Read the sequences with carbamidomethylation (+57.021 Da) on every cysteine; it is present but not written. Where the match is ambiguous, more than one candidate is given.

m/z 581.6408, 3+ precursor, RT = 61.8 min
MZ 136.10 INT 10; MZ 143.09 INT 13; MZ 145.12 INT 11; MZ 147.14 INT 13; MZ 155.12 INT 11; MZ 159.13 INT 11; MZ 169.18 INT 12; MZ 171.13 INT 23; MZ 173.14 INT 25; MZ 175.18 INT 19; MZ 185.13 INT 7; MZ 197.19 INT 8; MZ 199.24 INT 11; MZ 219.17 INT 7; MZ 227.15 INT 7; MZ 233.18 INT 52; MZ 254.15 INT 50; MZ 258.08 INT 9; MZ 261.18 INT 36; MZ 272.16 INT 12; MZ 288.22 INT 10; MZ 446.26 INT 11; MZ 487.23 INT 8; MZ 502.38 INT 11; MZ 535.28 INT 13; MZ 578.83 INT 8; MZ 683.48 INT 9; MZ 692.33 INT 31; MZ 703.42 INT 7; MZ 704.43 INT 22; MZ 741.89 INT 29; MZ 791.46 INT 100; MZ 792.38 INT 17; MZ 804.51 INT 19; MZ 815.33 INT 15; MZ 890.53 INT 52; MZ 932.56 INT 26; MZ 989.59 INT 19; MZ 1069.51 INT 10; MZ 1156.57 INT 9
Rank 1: IFVGGLSHQTQESALR
Posterior probability: 0.99
Modifications: none
Formula: C76H123N23O24
Monoisotopic mass: 1741.9111 Da
Precursor error: -6.1 ppm
Intensity explained: 39%
Source protein: RRM domain-containing protein (AB1Y20_017576, A0AB34JPF0)
Protein positions: 155-170
Species: Prymnesium parvum
Peak labels: y1 at 175.18 | a2 at 233.18 | b2 at 261.18 | y2 at 288.22 | y4 at 446.26 | y9^2 at 535.28 | y10^2 at 578.83 | y13-H2O^2 at 683.48 | y13^2 at 692.33 | y6 at 703.42 | y14^2 at 741.89 | y7 at 804.51 | y15^2 at 815.33 | y8 at 932.56 | y9 at 1069.51 | y10 at 1156.57

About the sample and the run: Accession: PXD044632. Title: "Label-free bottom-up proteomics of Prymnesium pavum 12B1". Material from Prymnesium parvum was analysed. Conditions of this sample: strain: 12B1; material: lyophilized cell pellet; extract: tryptic peptides (urea/SDS lysate). Protease used: trypsin. The fragmentation method was HCD, and the measurements were made on Orbitrap Fusion. Low-resolution MS/MS; allow 0.5 m/z on fragment masses.